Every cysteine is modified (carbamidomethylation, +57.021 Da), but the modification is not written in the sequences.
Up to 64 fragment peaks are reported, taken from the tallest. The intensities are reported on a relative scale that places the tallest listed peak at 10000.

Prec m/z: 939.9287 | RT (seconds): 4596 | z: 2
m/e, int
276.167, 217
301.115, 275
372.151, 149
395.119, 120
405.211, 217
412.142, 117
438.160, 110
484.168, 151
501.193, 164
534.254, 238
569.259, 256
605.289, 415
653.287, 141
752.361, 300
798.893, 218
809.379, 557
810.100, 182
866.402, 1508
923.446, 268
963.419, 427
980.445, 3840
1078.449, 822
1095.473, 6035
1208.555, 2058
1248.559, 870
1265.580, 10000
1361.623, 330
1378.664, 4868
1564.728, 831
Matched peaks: y2+ at 276.17, internal ENG at 301.12, b4+ at 372.15, y3+ at 405.21, b5-NH3+ at 484.17, b5+ at 501.19, y4+ at 534.25, y5+ at 605.29, b7-H2O+ at 653.29, y6+ at 752.36, y7+ at 809.38, y8+ at 866.40, y9-NH3+ at 963.42, y9+ at 980.45, y10-NH3+ at 1078.45, y10+ at 1095.47, y11+ at 1208.56, y12-NH3+ at 1248.56, y12+ at 1265.58, y13+ at 1378.66, y15+ at 1564.73
Sequence: AENGELGIDNGGFAEETR
Confidence in the match: near certain
Mass error: +2.0 ppm
Backbone bonds with an ion: 14 of 17
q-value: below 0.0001

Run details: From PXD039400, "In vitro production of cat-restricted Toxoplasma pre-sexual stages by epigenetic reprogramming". Organisms in this study: Homo sapiens and Toxoplasma gondii RH. Experimental condition: strain: RH AP2XII-1 mAID / AP2XI-2 mAID; material: infected human foreskin fibroblast cells; genotype: AP2XII-1 and AP2XI-2 conditional double knockdown (auxin-inducible degron); treatment: indole-3-acetic acid (AP2 depletion); time: 48 h; medium: DMEM with 10% fetal bovine serum. Enzyme used for proteolysis: trypsin. Recorded on Q Exactive HF.